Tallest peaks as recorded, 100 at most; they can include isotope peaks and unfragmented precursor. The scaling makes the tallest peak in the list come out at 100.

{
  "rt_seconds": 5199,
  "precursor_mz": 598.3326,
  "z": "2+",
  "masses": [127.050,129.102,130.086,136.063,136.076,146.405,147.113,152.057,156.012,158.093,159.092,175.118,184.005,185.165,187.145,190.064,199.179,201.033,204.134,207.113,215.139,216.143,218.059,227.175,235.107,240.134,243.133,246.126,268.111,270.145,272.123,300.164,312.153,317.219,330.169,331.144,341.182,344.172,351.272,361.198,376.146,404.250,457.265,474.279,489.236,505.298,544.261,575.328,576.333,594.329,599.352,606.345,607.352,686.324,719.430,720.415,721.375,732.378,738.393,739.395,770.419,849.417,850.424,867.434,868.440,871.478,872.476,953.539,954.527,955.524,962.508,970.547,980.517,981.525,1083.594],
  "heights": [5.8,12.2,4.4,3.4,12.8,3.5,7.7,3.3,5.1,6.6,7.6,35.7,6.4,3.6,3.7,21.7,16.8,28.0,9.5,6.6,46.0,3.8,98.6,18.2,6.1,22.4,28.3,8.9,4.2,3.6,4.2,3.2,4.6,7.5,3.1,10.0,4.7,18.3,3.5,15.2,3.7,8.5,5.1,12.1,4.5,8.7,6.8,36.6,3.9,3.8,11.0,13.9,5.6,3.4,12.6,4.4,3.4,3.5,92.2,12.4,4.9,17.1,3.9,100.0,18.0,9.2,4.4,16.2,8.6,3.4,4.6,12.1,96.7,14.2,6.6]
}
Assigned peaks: {"215.139": "a2", "243.133": "b2", "953.539": "y9", "606.345": "y6", "719.430": "y7", "129.102": "y1-H2O", "204.134": "y2", "505.298": "y5", "404.250": "y4", "147.113": "y1", "317.219": "y3", "607.352": "y6 isotope", "312.153": "b3-H2O", "130.086": "y1-NH3", "216.143": "a2 isotope", "330.169": "b3"}
ID: LESFLTTSLGK
Match probability: 99%
Modified residues: none | Calculated monoisotopic mass: 1194.6496 Da | Protein's organism: Cupriavidus metallidurans | Measured neutral mass: 1194.651 Da | Residues the ladder does not order: L1-E2
Apparently also in the isolation window: GC(+57.02)LEYTLWR/2 at m/z 599.29, with y1 175.118, b2 218.059, b3 331.144, y2 361.198, y3 474.279, y4 575.328, y5 738.393, y6 867.434, y7 980.517

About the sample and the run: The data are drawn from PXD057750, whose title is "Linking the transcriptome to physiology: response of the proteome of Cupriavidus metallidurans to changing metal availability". The sample material stems from Cupriavidus metallidurans CH34. Experimental condition: medium: Tris-buffered mineral salt medium with sodium gluconate. Digestion: trypsin. Instrument: Orbitrap Exploris 480 (fragmentation by HCD).